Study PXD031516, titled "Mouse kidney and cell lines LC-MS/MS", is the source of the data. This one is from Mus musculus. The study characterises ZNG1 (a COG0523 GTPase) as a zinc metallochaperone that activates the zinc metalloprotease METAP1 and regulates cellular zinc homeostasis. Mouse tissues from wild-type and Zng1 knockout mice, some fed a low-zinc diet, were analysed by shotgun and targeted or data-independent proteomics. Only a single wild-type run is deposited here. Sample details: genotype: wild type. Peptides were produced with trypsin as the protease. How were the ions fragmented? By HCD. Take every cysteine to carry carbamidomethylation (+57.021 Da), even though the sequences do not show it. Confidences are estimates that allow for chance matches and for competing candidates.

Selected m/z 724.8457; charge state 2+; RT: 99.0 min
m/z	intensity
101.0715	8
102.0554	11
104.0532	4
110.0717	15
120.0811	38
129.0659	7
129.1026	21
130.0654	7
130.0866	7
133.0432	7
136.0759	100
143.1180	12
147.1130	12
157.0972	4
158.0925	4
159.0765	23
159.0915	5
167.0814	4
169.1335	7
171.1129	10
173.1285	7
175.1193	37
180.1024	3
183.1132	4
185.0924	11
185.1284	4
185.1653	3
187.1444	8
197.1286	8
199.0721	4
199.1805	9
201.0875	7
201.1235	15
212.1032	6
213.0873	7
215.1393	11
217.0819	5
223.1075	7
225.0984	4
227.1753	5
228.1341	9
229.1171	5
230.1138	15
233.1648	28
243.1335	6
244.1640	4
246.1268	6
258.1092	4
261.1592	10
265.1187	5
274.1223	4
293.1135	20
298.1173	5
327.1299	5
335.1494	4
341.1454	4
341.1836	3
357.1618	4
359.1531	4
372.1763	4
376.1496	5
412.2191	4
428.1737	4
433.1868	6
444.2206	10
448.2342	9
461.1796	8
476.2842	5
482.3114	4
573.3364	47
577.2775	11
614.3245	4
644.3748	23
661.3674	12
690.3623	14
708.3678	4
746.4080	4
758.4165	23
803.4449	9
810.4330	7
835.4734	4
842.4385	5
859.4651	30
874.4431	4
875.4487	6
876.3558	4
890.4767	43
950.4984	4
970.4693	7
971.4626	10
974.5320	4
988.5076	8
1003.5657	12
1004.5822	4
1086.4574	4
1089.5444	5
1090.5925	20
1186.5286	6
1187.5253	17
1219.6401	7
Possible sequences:
#1 [Gln->pyro-Glu]-QWYETNAPSTIR | confident
Formula: C65H93N17O21
Precursor error: +2.5 ppm
Cleavages seen: 8 of 11
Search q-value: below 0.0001
Protein: Keratin, type I cytoskeletal 20 (Krt20, Q9D312)
Protein's organism: Mus musculus
Precursor neutral mass: 1447.677 Da
What each peak is: 136.0759 = Y immonium, 573.3364 = y5, 175.1193 = y1, 859.4651 = y8, 758.4165 = y7, 644.3748 = y6, 102.0554 = E immonium, 461.1796 = b3, 988.5076 = y9, 101.0715 = Q immonium, 433.1868 = a3, 842.4385 = y8-17, 476.2842 = y4, 159.0915 = W immonium, 298.1173 = b2, 158.0925 = y1-17, 876.3558 = b7